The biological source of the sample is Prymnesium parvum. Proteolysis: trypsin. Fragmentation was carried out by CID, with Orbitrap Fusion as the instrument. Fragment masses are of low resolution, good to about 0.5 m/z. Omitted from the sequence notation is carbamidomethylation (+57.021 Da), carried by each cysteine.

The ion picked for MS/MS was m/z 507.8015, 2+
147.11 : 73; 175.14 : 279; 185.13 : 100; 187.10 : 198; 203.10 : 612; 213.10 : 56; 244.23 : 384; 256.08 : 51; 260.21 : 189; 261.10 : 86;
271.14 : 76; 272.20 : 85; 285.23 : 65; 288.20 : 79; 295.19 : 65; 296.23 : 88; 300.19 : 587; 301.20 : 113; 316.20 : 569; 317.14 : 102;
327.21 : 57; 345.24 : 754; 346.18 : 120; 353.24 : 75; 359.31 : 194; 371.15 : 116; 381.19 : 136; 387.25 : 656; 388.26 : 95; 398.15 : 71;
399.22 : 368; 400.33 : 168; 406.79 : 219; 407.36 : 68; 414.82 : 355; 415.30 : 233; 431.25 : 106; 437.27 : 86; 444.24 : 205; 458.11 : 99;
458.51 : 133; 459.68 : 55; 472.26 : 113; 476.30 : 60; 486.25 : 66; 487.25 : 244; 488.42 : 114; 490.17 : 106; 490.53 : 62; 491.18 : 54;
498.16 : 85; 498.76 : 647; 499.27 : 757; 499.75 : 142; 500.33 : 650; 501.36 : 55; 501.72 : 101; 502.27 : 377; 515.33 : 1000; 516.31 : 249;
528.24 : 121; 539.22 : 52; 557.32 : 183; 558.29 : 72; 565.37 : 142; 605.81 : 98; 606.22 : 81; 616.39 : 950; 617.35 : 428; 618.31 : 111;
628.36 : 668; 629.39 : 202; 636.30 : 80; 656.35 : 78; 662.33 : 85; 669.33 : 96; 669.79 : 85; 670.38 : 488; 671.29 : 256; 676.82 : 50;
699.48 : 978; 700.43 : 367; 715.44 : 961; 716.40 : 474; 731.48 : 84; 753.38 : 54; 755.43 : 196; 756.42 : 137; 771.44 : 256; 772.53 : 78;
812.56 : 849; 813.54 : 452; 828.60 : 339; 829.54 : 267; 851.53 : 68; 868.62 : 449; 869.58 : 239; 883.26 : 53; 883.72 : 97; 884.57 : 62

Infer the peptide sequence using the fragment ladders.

Since the precursor at m/z 507.8015 has charge 2+, its neutral mass is 1013.588 Da.

Stepping through the y ions from the C-terminus, beginning from water plus a proton (19.018):
y1 147.11: +128.09 = K/Q
y2 244.23: +97.12 = P
y3 345.24: +101.01 = T
y5 515.33: +170.09 = a mass that would fit A + V, or G + L/I
y6 628.36: +113.03 = L/I
y7 699.48: +71.12 = A
y8 812.56: +113.08 = L/I
y9 883.72: +71.16 = A
Final y -> MH+: 130.88 = M

b series, read from the N-terminus, starting from a proton (1.007):
b2 203.10: +202.09 = a mass that would fit A + M, or D + S, or T + T
b3 316.20: +113.10 = L/I
b4 387.25: +71.05 = A
b6 557.32: +170.07 = a mass that would fit A + V, or G + L/I
b7 670.38: +113.06 = L/I
b8 771.44: +101.06 = T
b9 868.62: +97.18 = P
The last b ion falls 127.97 short of MH+ minus water, which corresponds to K/Q

Given the precursor mass, the b ion at 557.32 and the y ion at 515.33 break bonds that are 57.05 apart: G

The sequence assigned to this spectrum is MAIAIGLTPK, and its computed mass is 1013.594 Da. The masses do not tell L from I or K from Q, so that choice is not read from the ladders.

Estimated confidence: 99%
Fragment assignments: 147.11 = y1; 244.23 = y2; 345.24 = y3; 515.33 = y5; 628.36 = y6; 699.48 = y7; 812.56 = y8; 406.79 = y8 2+; 883.72 = y9; 203.10 = b2; 316.20 = b3; 387.25 = b4; 557.32 = b6; 670.38 = b7; 771.44 = b8; 868.62 = b9; 327.21 = y3-H2O; 185.13 = b2-H2O; 753.38 = b8-H2O; 851.53 = b9-NH3; 175.14 = a2; 288.20 = a3; 359.31 = a4; 498.76 = p-H2O 2+; 388.26 = b4 isotope; 516.31 = y5 isotope; 558.29 = b6 isotope; 629.39 = y6 isotope; 671.29 = b7 isotope; 700.43 = y7 isotope; 772.53 = b8 isotope; 813.54 = y8 isotope; 869.58 = b9 isotope; 884.57 = y9 isotope